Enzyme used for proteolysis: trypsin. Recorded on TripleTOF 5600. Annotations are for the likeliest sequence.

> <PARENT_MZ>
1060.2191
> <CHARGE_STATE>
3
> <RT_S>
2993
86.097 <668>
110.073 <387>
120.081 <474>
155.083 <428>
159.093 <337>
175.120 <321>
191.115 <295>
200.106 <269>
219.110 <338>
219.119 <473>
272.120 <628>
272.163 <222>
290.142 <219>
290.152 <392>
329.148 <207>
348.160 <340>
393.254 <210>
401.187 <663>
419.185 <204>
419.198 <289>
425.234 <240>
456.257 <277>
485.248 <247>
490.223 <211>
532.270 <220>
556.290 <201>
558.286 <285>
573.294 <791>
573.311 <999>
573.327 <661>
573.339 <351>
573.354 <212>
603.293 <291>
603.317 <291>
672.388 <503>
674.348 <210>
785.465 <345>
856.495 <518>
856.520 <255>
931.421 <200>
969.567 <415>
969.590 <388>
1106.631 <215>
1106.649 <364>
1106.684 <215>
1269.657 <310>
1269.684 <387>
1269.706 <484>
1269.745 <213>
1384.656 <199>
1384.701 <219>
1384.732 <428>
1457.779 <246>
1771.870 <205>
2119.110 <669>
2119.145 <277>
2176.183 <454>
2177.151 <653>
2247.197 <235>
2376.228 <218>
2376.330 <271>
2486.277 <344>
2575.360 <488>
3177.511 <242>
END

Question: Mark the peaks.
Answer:
175.120,y1 +R
573.311,y5
672.388,y6 +V
785.465,y7 +L
856.495,y8 +A
969.590,y9 +L
1106.649,y10 +H
1269.706,y11 +Y
1384.732,y12 +D
2177.151,y21
219.110,b2 +AF
290.152,b3 +A
419.198,b4 +E
490.223,b5 +A
603.317,b6 +L
674.348,b7 +A
556.290,y5-17
401.187,b4-18
2376.228,b24-18
191.115,a2
485.248,internal YHLA
86.097,imm L/I
110.073,imm H
120.081,imm F

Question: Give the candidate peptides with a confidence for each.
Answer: AFAEALAQEAGPGAAVLVQDYHLALVPGMLR (99%)

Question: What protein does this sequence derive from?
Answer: Alpha,alpha-trehalose-phosphate synthase [UDP-forming] (EC) (SGL43_03337, A0ABM9GY68), residues 130 to 160.

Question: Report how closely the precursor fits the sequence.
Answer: Calc. m/z 1060.2288, error -9.1 ppm.

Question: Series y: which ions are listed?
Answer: y1, y5, y6, y7, y8, y9, y10, y11, y12 and y21.